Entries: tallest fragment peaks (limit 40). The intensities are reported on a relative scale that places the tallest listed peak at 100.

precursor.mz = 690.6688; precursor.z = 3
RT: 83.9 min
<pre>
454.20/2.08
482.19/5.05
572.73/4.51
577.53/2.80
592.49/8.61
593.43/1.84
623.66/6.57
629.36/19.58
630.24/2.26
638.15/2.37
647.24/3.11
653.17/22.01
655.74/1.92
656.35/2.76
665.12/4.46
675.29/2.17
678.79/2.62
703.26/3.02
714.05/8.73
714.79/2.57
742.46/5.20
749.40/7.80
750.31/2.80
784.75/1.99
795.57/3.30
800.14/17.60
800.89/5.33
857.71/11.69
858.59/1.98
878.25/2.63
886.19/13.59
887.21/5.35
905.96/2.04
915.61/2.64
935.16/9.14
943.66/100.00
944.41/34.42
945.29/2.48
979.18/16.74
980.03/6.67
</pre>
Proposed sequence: LAN[Deamidated]GDTANEGRVEIFYSGR
Confidence in the match: 0.90
Formula: C88H136N26O32 | Monoisotopic mass: 2068.9814 Da | Mass error: +1.5 ppm | Matched intensity: 66% | Backbone bonds with an ion: 11 of 18 | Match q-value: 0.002 | Organism: Canis lupus | Stretches of unproven order: N8-E9, G10-E13, Y16-R19
Fragment ions: 482.19: y4 | 629.36: y5 | 742.46: y6 | 592.49: y10^2+ | 714.05: y12^2+ | 749.40: y13^2+ | 800.14: y14^2+ | 857.71: y15^2+ | 886.19: y16^2+ | 943.66: y17^2+ | 979.18: y18^2+ | 653.17: y18^3+ | 454.20: b5-H2O | 630.24: y5 iso1

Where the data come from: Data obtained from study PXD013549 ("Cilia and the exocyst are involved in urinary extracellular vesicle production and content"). Taxon: Canis lupus familiaris. Conditions of this sample: strain: MDCK; material: extracellular vesicles from conditioned medium; medium: MEM with 5% exosome-depleted FBS; extract: ultracentrifugation pellet, tryptic digest. Peptides were generated by digestion with trypsin. Data acquired on LTQ Orbitrap Elite. Low-resolution MS/MS; allow 0.5 m/z on fragment masses.